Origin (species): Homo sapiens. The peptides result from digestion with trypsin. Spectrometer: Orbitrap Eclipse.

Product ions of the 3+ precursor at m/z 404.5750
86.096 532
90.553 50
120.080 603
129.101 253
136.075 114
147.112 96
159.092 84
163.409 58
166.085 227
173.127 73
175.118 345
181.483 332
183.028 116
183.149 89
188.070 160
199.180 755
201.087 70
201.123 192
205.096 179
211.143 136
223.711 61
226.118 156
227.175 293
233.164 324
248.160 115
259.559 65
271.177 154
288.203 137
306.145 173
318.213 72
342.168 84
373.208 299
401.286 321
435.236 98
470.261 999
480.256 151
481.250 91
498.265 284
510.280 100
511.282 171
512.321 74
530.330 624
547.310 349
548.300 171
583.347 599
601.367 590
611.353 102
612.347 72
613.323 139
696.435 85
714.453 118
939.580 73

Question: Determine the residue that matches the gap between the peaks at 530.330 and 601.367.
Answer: The separation is 71.037, consistent with alanine (A) at residue mass 71.037.

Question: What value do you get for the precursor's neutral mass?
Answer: Applying (m/z − 1.00728) × 3 yields 1210.703 Da.

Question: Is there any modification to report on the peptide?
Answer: None.

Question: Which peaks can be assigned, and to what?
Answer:
mz,ion
175.118,y1 +R
288.203,y2 +I
401.286,y3 +I
530.330,y4 +E
601.367,y5 +A
714.453,y6 +I
498.265,b5
611.353,b6 +I
271.177,y2-NH3
512.321,y4-H2O
583.347,y5-H2O
696.435,y6-H2O
480.256,b5-H2O
86.096,imm(L/I)

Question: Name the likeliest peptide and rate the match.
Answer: GSKPQIAEIIR (99%)

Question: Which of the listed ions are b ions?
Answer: b5 and b6.

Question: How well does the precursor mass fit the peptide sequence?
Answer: Theory gives m/z 404.5751; the error is then -0.2 ppm.